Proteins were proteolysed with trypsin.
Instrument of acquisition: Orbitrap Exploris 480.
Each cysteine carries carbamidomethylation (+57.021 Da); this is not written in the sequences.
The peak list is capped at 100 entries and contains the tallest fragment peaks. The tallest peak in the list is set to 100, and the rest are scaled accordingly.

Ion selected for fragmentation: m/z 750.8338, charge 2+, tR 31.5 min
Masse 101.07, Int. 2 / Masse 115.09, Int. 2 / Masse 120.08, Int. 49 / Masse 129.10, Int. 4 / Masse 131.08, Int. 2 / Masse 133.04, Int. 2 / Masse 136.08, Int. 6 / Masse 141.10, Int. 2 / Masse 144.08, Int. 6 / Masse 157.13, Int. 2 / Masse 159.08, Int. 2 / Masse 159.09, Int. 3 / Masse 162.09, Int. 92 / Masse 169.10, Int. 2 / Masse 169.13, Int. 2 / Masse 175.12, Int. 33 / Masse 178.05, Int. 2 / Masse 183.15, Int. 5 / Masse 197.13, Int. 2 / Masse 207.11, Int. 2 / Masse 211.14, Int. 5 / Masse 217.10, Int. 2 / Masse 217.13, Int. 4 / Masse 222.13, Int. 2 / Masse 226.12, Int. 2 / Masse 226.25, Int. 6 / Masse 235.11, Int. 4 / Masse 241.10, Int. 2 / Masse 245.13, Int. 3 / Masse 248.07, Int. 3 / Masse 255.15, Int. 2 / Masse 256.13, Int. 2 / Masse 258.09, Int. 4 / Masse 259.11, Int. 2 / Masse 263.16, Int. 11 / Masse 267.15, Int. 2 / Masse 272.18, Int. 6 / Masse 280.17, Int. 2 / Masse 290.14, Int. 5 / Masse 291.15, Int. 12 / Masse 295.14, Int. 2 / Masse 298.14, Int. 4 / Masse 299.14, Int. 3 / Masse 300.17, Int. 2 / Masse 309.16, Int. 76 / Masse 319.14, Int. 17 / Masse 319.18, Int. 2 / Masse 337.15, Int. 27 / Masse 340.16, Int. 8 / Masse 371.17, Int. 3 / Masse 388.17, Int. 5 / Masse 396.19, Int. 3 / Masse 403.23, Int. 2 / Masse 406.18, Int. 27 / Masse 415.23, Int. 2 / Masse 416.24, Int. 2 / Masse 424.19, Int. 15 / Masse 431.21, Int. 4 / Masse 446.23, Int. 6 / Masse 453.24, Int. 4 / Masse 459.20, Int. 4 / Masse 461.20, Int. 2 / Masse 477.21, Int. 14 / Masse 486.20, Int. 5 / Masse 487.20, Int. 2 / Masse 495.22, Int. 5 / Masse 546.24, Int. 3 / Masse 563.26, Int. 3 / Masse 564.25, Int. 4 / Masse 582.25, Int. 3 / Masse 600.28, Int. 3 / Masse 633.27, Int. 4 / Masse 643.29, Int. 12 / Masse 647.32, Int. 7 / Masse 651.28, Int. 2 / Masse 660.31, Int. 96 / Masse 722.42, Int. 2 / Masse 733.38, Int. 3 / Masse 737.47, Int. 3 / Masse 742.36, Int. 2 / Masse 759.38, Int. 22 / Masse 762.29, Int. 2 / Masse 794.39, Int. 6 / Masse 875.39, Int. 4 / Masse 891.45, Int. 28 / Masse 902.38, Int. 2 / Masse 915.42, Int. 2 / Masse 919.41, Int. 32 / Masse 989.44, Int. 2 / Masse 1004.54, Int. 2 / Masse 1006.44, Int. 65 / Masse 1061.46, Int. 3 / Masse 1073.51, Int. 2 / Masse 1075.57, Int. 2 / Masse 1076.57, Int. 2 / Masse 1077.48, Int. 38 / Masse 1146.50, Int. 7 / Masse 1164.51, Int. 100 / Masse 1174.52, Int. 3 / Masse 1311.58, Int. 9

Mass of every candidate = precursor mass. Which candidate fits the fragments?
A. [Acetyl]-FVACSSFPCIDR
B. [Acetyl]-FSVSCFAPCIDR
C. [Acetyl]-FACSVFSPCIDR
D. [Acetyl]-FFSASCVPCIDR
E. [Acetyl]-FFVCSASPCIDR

Candidate D.

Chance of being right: 85%
Fragment annotation:
175.12 y1
290.14 y2
403.23 y3
563.26 y4
660.31 y5
759.38 y6
919.41 y7
1006.44 y8
1077.48 y9
1164.51 y10
1311.58 y11
337.15 b2
424.19 b3
495.22 b4
582.25 b5
546.24 y4-17
643.29 y5-17
742.36 y6-17
902.38 y7-17
1146.50 y10-18
319.14 b2-18
406.18 b3-18
477.21 b4-18
564.25 b5-18
162.09 a1
309.16 a2
396.19 a3
131.08 int SA-28
159.08 int SA
169.13 int VP-28
197.13 int VP
207.11 int FS-28
217.10 int FS-18
235.11 int FS
248.07 int SC
258.09 int PC
371.17 int PCI
486.20 int PCID
120.08 imm(F)
133.04 imm(C(cam))